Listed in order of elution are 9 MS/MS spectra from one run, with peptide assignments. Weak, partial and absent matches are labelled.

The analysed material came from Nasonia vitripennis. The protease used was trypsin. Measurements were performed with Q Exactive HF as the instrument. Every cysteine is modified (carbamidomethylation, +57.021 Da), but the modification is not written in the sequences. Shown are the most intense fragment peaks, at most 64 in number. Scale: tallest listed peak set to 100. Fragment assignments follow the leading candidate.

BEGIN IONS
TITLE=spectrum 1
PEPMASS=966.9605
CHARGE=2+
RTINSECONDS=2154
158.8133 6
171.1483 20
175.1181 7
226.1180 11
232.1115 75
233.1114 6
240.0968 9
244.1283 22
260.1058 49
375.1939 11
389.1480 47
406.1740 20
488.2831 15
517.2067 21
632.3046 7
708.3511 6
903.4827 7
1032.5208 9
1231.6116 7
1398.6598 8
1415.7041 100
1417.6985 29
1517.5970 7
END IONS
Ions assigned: 375.1939 [y3 +NNK] | 488.2831 [y4 +I] | 903.4827 [y8] | 1032.5208 [y9 +E] | 1231.6116 [y11 +AQ] | 1415.7041 [y13 +PS] | 708.3511 [y13++] | 260.1058 [b2 +CV] | 389.1480 [b3 +E] | 517.2067 [b4 +Q] | 244.1283 [y2-NH3] | 1398.6598 [y13-NH3] | 232.1115 [a2] | 226.1180 [QP internal]
Interpretation: CVEQPSAQENTSIINNK picked at isotope +1
P(correct): 0.99
Theoretical neutral mass: 1930.9055 Da
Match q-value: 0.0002

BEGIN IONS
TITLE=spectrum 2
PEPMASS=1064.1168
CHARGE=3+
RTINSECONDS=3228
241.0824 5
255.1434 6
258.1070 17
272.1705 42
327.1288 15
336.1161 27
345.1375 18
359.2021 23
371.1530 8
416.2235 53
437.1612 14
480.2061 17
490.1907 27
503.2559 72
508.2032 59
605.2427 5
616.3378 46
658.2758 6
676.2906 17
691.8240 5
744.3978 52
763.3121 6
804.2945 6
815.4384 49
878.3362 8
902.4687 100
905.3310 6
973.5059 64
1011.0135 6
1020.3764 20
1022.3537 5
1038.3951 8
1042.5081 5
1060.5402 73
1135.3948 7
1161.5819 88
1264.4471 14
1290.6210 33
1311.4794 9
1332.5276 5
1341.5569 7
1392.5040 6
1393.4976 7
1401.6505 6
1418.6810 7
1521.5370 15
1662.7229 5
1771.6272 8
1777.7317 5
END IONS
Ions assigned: 272.1705 [y2 +PR] | 359.2021 [y3 +S] | 416.2235 [y4 +G] | 503.2559 [y5 +S] | 616.3378 [y6 +L] | 744.3978 [y7 +Q] | 815.4384 [y8 +A] | 902.4687 [y9 +S] | 973.5059 [y10 +A] | 1060.5402 [y11 +S] | 1161.5819 [y12 +T] | 1290.6210 [y13 +E] | 1418.6810 [y14 +Q] | 1341.5569 [y25++] | 336.1161 [b3 +YGD] | 437.1612 [b4 +T] | 508.2032 [b5 +A] | 676.2906 [b7 +PA] | 763.3121 [b8 +S] | 878.3362 [b9 +D] | 1038.3951 [b10 +C] | 1311.4794 [b12 +CL] | 1771.6272 [b16] | 255.1434 [y2-NH3] | 1042.5081 [y11-H2O] | 1401.6505 [y14-NH3] | 490.1907 [b5-H2O] | 658.2758 [b7-H2O] | 1020.3764 [b10-H2O] | 480.2061 [a5] | 258.1070 [EQ internal] | 345.1375 [GDTA internal] | 371.1530 [PASD internal]
Interpretation: YGDTAPASDCCLTDDEQETSASAQLSGSPR picked at isotope +1
P(correct): 0.99
Theoretical neutral mass: 3188.3146 Da
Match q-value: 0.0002

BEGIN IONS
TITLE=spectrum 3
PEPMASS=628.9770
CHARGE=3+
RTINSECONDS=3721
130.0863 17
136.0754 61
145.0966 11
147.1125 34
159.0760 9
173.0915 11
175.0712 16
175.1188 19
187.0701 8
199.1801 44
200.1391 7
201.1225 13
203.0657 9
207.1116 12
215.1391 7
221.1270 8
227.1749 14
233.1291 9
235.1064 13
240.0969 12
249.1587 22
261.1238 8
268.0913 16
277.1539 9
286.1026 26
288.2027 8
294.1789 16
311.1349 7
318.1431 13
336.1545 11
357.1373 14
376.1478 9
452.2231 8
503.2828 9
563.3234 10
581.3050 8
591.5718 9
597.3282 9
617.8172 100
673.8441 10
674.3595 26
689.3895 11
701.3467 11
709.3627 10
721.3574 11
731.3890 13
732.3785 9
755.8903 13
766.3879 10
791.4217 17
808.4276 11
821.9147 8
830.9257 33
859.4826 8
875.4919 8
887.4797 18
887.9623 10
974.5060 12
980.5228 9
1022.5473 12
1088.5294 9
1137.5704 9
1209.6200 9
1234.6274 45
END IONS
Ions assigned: 147.1125 [y1 +K] | 503.2828 [y4 +ENI] | 731.3890 [y6 +LD] | 859.4826 [y7 +K] | 974.5060 [y8 +D] | 1137.5704 [y9 +Y] | 1234.6274 [y10 +P] | 617.8172 [y10++] | 674.3595 [y11++ +L] | 755.8903 [y12++ +Y] | 203.0657 [b2 +DS] | 130.0863 [y1-NH3] | 286.1026 [b3-H2O] | 357.1373 [b4-H2O] | 175.0712 [a2] | 145.0966 [TA-CO internal] | 173.0915 [TA internal] | 207.1116 [AY-CO internal] | 233.1291 [PY-CO internal] | 235.1064 [AY internal] | 249.1587 [YL-CO internal] | 261.1238 [PY internal] | 277.1539 [YL internal] | 318.1431 [TAY-H2O internal] | 336.1545 [TAY internal] | 376.1478 [PYD internal] | 136.0754 [Imm-Y]
Interpretation: DSTAYLPYDKLDENIK
P(correct): 0.99
Theoretical neutral mass: 1883.9153 Da
Precursor mass error: -3.2 ppm
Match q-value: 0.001

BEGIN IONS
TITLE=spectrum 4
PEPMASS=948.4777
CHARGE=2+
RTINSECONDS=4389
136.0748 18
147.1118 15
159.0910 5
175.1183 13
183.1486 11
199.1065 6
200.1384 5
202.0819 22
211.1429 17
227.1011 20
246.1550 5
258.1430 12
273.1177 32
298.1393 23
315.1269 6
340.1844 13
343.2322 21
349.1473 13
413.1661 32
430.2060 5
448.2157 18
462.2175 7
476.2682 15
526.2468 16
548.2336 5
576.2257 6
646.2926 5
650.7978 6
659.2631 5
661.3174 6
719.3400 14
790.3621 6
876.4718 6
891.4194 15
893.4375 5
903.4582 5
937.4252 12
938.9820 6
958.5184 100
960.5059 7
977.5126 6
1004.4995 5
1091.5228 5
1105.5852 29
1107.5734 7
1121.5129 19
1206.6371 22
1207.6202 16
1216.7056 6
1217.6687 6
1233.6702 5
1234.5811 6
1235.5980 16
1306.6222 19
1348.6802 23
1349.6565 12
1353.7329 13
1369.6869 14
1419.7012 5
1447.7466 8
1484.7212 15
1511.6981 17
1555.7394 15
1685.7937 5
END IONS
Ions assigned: 147.1118 [y1 +K] | 476.2682 [y4 +TVE] | 958.5184 [y9] | 1105.5852 [y10 +F] | 1206.6371 [y11 +T] | 1369.6869 [y12 +Y] | 1484.7212 [y13 +D] | 1555.7394 [y14 +A] | 891.4194 [y16++ +PE] | 211.1429 [b2 +LP] | 340.1844 [b3 +E] | 526.2468 [b5 +AD] | 790.3621 [b7 +YT] | 937.4252 [b8 +F] | 258.1430 [y2-H2O] | 183.1486 [a2] | 938.9820 [parent-H2O++] | 199.1065 [PE-CO internal] | 227.1011 [PE internal] | 273.1177 [GTN internal] | 298.1393 [PEA internal] | 413.1661 [PEAD internal] | 576.2257 [PEADY internal] | 136.0748 [Imm-Y]
Interpretation: LPEADYTFPGTNITVEK picked at isotope +1
P(correct): 0.99
Theoretical neutral mass: 1893.9360 Da
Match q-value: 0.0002

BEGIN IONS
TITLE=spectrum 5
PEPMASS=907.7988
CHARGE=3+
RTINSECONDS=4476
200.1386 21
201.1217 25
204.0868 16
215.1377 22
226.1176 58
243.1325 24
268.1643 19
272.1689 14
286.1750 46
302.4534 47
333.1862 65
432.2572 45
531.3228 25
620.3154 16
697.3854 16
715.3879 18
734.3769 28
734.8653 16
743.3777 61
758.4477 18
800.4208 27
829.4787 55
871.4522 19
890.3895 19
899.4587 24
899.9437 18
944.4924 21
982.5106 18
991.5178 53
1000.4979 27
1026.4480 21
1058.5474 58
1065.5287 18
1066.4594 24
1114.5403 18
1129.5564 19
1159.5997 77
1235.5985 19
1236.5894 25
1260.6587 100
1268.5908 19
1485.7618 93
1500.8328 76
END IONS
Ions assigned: 333.1862 [y3 +SAR] | 432.2572 [y4 +V] | 531.3228 [y5 +V] | 758.4477 [y7 +NI] | 829.4787 [y8 +A] | 944.4924 [y9 +D] | 1058.5474 [y10 +N] | 1159.5997 [y11 +T] | 1260.6587 [y12 +T] | 1485.7618 [y14 +PQ] | 743.3777 [y14++] | 1268.5908 [y23++] | 286.1750 [b3 +IAT] | 715.3879 [b7] | 1235.5985 [b11] | 734.3769 [y14-H2O++] | 734.8653 [y14-NH3++] | 268.1643 [b3-H2O] | 697.3854 [b7-H2O] | 215.1377 [TL internal] | 226.1176 [PQ internal] | 243.1325 [LE internal]
Interpretation: IATLTSQLEMM(ox)PQTTNDANIVVSAR picked at isotope +1
P(correct): 0.45
Alternatives: IATLTSQLEM(ox)MPQTTNDANIVVSAR picked at isotope +1 0.40

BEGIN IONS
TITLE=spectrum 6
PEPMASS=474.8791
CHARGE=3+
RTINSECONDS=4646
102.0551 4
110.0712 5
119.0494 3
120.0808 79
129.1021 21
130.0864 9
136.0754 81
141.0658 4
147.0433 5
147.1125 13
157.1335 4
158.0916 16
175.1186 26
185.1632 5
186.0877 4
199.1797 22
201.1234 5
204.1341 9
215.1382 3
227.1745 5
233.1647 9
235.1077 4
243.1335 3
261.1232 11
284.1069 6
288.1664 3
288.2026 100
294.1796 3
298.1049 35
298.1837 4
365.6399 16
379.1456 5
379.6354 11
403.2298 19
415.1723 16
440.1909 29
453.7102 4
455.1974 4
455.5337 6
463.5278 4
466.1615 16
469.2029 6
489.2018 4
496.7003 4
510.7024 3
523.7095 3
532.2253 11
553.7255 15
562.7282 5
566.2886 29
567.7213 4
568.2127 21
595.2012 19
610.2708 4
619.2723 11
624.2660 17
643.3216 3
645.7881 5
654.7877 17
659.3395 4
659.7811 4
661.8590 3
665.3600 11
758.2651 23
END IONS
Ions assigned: 175.1186 [y1 +R] | 288.2026 [y2 +L] | 403.2298 [y3 +D] | 566.2886 [y4 +Y] | 665.3600 [y5 +V] | 562.7282 [y8++ +E(ca)EY] | 619.2723 [y9++ +L] | 654.7877 [y10++ +A] | 186.0877 [b2 +NA] | 466.1615 [b4 +LE(ca)] | 595.2012 [b5 +E] | 758.2651 [b6 +Y] | 553.7255 [y8-H2O++] | 610.2708 [y9-H2O++] | 645.7881 [y10-H2O++] | 158.0916 [a2] | 469.2029 [parent-NH3+++] | 102.0551 [Imm-E] | 136.0754 [Imm-Y]
Interpretation: NALEEYVYDLR + a calcium ion in place of two protons (+37.947 Da) (site open)
P(correct): 0.90

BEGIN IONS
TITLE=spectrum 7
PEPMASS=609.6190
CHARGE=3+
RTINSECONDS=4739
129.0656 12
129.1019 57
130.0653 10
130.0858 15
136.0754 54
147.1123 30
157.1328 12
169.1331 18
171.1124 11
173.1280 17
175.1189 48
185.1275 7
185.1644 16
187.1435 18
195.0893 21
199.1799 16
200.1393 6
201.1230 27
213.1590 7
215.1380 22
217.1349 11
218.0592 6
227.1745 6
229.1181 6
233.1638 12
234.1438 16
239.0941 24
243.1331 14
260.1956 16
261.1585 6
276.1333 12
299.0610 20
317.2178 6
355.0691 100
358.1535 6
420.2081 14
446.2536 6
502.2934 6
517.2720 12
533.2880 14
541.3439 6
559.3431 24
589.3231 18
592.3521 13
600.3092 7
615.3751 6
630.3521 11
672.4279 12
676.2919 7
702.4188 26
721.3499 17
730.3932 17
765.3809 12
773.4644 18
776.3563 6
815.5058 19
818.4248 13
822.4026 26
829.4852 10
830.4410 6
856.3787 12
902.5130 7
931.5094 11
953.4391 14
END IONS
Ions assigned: 147.1123 [y1 +K] | 234.1438 [y2 +S] | 420.2081 [y4 +AD] | 533.2880 [y5 +I] | 721.3499 [y7 +GM] | 822.4026 [y8 +T] | 953.4391 [y9 +M] | 215.1380 [b2 +IT] | 129.1019 [y1-H2O] | 130.0858 [y1-NH3] | 856.3787 [b8-H2O] | 187.1435 [a2]
Interpretation: ITDN(deam)IGCVMTGMIADSK
P(correct): 0.50
Alternatives: ITDNIGCVMTGMIADSK picked at isotope +1 0.40

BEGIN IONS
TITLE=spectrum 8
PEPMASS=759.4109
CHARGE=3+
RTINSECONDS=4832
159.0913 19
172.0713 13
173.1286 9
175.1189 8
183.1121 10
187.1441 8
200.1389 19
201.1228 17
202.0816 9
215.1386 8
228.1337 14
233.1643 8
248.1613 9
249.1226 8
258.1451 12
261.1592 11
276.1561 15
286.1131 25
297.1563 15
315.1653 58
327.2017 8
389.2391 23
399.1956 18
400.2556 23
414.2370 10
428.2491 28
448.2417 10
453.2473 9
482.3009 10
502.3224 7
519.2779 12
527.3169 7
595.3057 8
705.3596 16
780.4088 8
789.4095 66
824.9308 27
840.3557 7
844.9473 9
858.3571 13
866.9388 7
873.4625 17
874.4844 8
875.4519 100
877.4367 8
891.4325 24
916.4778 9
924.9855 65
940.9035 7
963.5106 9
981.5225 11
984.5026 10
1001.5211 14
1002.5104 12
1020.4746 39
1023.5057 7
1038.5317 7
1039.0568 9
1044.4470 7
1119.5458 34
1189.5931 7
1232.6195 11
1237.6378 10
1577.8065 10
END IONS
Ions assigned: 276.1561 [y2 +EK] | 389.2391 [y3 +L] | 502.3224 [y4 +I] | 1023.5057 [y9] | 1237.6378 [y11 +TL] | 1577.8065 [y15] | 789.4095 [y15++] | 824.9308 [y16++ +A] | 875.4519 [y17++ +T] | 924.9855 [y18++ +V] | 981.5225 [y19++ +L] | 201.1228 [b2 +LS] | 315.1653 [b3 +N] | 428.2491 [b4 +L] | 527.3169 [b5 +V] | 258.1451 [y2-H2O] | 877.4367 [y8-H2O] | 780.4088 [y15-H2O++] | 866.9388 [y17-NH3++] | 916.4778 [y18-NH3++] | 183.1121 [b2-H2O] | 297.1563 [b3-H2O] | 173.1286 [a2] | 400.2556 [a4] | 187.1441 [TL-CO internal] | 200.1389 [NL-CO internal] | 202.0816 [SN internal] | 215.1386 [TL internal] | 228.1337 [NL internal] | 327.2017 [NLV internal] | 414.2370 [SNLV internal]
Interpretation: LSNLVTAPSGVTLQDANAILEK + a sodium ion in place of a proton (+21.982 Da) (site open)
P(correct): 0.90

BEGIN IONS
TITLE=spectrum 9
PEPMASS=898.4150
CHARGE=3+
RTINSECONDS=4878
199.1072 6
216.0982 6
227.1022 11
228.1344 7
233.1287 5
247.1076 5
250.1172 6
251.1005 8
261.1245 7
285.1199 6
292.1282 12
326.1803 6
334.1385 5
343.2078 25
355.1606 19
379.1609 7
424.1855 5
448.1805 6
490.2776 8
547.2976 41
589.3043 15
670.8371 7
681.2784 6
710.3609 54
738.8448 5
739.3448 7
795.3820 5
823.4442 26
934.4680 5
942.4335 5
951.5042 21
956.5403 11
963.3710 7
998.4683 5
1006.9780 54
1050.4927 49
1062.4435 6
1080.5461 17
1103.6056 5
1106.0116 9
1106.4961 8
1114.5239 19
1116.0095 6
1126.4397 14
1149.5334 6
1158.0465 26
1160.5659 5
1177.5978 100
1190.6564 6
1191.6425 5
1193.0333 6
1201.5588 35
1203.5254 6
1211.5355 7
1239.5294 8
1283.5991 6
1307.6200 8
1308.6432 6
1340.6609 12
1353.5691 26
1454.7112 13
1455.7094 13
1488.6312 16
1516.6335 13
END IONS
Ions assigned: no ion series assigned
Interpretation: no peptide assigned